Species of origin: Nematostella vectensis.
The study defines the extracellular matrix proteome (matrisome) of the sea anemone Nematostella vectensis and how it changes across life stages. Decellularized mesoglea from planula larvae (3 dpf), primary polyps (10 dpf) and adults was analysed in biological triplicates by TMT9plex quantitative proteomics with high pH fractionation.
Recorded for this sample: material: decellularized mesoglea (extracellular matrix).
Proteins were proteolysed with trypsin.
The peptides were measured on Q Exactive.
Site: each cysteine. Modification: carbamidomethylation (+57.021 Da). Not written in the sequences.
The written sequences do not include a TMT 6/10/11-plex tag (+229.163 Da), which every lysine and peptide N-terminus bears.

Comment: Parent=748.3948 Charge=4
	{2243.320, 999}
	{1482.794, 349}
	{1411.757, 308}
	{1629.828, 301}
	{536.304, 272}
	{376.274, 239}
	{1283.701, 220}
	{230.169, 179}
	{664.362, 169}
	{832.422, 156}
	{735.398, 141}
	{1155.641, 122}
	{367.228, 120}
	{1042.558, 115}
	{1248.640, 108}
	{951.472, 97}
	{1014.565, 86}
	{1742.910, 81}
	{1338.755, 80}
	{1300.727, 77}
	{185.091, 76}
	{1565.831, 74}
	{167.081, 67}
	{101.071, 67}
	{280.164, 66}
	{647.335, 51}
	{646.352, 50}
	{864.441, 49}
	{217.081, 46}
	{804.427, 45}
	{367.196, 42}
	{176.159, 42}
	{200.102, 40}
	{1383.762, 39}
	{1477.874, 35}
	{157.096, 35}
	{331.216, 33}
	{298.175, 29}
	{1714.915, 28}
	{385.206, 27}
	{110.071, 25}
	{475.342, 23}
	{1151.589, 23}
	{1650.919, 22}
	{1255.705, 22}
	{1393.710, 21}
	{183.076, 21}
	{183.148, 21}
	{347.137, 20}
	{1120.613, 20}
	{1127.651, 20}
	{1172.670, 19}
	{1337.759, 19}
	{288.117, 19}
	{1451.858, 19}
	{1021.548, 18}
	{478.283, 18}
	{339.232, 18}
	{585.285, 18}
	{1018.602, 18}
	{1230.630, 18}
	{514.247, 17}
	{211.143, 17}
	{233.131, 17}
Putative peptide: HPGSSHPILQQAM(+15.99)IPSLSEAQCK (almost certain)
Molecular formula: C123[13C]8H214N34[15N]2O39S2
Calculated monoisotopic mass: 2989.5519 Da
Explained intensity: 73%
Observed mass: 2989.550 Da
Fragment annotation:
  1482.794 b12
  1411.757 b11
  1629.828 b13
  536.304 y2
  376.274 y1
  1283.701 b10
  230.169 whole tag
  664.362 y3
  832.422 b6
  735.398 y4
  1155.641 b9
  367.228 b1
  1042.558 b8
  1248.640 y9
  951.472 y6
  1014.565 a8
  1742.910 b14
  185.091 internal PS
  1565.831 b13-CH4SO
  167.081 internal PS-H2O
  101.071 imm. Q
  280.164 internal IPS-H2O
  647.335 y3-NH3
  646.352 y3-H2O
  864.441 y5
  217.081 internal SE
  804.427 a6
  200.102 internal QA
  1383.762 a11
  157.096 internal PS-CO
  298.175 internal IPS
  1714.915 a14
  385.206 internal PSLS
  110.071 imm. H
  1151.589 y8
  1255.705 a10
  183.148 internal PI-CO
  347.137 internal QAM(+15.99)
  1127.651 a9
  288.117 internal SEA
  339.232 a1
  585.285 internal PSLSEA
  1230.630 y9-H2O
  514.247 internal PSLSE
  211.143 internal PI